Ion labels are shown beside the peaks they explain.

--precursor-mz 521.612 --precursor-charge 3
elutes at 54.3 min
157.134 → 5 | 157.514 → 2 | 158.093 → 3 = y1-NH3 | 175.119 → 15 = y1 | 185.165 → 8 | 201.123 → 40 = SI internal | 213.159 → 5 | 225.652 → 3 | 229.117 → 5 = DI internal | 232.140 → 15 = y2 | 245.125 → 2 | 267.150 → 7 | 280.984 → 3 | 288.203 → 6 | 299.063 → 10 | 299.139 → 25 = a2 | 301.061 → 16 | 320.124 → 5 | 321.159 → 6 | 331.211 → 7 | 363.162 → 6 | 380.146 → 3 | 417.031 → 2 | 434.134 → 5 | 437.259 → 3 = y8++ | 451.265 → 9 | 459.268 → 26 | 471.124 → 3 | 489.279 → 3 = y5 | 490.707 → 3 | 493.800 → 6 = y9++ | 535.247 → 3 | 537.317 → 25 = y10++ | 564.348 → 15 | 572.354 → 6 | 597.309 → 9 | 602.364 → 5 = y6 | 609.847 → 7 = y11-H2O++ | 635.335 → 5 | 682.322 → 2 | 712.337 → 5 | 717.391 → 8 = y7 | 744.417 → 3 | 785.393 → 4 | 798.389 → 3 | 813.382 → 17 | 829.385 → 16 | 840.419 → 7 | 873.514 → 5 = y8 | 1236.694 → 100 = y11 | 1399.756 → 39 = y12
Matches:
- YYYSIK(me2)DISIGGR: probable
Modifications: dimethylation on K6; Calculated mass: 1561.8140 Da; Intensity explained: 56%; Backbone bonds with an ion: 10 of 12; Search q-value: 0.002; Observed mass: 1561.814 Da; Order not fixed by the main ion series: S9-G11

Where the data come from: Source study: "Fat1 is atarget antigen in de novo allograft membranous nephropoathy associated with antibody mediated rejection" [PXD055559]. Sample organism: Homo sapiens. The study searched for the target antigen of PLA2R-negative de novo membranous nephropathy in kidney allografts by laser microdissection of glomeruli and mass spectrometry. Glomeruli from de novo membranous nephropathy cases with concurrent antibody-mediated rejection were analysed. Enzymatic digestion was performed using trypsin. MS instrument: Q Exactive.